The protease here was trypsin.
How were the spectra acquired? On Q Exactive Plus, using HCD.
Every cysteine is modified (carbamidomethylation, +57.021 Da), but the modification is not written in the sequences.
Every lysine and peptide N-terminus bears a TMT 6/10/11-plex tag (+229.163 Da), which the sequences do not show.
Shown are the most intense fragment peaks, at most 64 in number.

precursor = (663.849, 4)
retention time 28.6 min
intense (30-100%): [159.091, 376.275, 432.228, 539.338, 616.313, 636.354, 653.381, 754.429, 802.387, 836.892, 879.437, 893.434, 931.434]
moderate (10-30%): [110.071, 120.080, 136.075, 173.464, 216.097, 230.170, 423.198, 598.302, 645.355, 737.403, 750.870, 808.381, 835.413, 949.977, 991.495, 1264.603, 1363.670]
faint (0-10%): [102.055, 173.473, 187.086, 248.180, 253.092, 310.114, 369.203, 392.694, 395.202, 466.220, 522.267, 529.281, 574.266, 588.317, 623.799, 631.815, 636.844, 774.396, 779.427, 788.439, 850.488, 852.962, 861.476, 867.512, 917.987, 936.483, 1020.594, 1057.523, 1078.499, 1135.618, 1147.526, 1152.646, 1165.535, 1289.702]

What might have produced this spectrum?
SDPSWEFSVVHN[Deamidated]GIITNYK (0.98)

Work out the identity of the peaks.
- imm. E, 102.055
- imm. H, 110.071
- imm. F, 120.080
- imm. Y, 136.075
- imm. W, 159.091
- internal TN, 216.097
- cleaved tag, 230.170
- internal HN[Deamidated], 253.092
- internal HN[Deamidated]G, 310.114
- y4-NH3²⁺, 369.203
- y1, 376.275
- internal HN[Deamidated]GI, 423.198
- b2, 432.228
- b3, 529.281
- y2, 539.338
- a4, 588.317
- b4-H2O, 598.302
- b4, 616.313
- y3-NH3, 636.354
- y9-NH3²⁺, 636.844
- y9²⁺, 645.355
- y3, 653.381
- y4-NH3, 737.403
- b11²⁺, 750.870
- y4, 754.429
- a5, 774.396
- y12-NH3²⁺, 779.427
- b5, 802.387
- b12²⁺, 808.381
- b13²⁺, 836.892
- y5-NH3, 850.488
- y13-NH3²⁺, 852.962
- y13²⁺, 861.476
- y5, 867.512
- b14²⁺, 893.434
- b6, 931.434
- b15²⁺, 949.977
- b16-H2O²⁺, 991.495
- y7-NH3, 1020.594
- b17²⁺, 1057.523
- b7, 1078.499
- y8-NH3, 1135.618
- b8-H2O, 1147.526
- y8, 1152.646
- b8, 1165.535
- b9, 1264.603
- y9, 1289.702
- b10, 1363.670

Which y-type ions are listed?
y1, y2, y3, y4, y5, y8, y9 and y13.